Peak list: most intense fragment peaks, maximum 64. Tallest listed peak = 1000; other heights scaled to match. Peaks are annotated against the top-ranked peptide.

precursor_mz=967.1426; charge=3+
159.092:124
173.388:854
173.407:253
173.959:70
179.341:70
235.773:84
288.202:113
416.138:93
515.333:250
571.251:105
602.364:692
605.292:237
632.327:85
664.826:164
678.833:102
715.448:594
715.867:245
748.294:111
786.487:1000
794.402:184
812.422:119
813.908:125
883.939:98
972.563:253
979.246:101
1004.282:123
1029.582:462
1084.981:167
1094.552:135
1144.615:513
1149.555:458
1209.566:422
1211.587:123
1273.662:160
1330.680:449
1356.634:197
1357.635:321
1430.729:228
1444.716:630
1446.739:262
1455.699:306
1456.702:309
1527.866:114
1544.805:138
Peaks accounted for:
* 288.20 = y2+
* 515.33 = y5+
* 602.36 = y6+
* 715.45 = y7+
* 786.49 = y8+
* 972.56 = y9+
* 1029.58 = y10+
* 1144.62 = y11+
* 1273.66 = y12+
* 1330.68 = y13+
* 1444.72 = y14+
* 794.40 = b7+
* 1094.55 = b10+
* 1209.57 = b11+
* 605.29 = b11++
* 1356.63 = b12+
* 678.83 = b12++
* 1455.70 = b13+
* 159.09 = imm W
* 1357.64 = b12+ 13C
* 1456.70 = b13+ 13C
Top hit: WSNIHGVSNVDFVNGEDGWALSGGLLR, 99%
Mods: none | Molecular formula: C129H191N37O40 | Monoisotopic mass: 2898.4049 Da | Precursor error: +0.4 ppm | Share of listed intensity explained: 64% | From protein: Ycf48-like protein (hcf1363, A0A0D8FRF0) | Residues: 617-643 | Neutral mass: 2898.406 Da | Order taken from the database: W1-V7, S8-V10, G23-L25, L26-R27

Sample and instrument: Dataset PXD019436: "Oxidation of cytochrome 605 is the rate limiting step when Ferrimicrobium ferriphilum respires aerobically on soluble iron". Organism of origin: Ferrimicrobium acidiphilum DSM 19497. Conditions of this sample: run type: fraction series; strain: DSM 19497; material: cells; fraction: basic reverse phase fraction 02. The protease used was trypsin. Instrument = Orbitrap Fusion; fragmentation = HCD.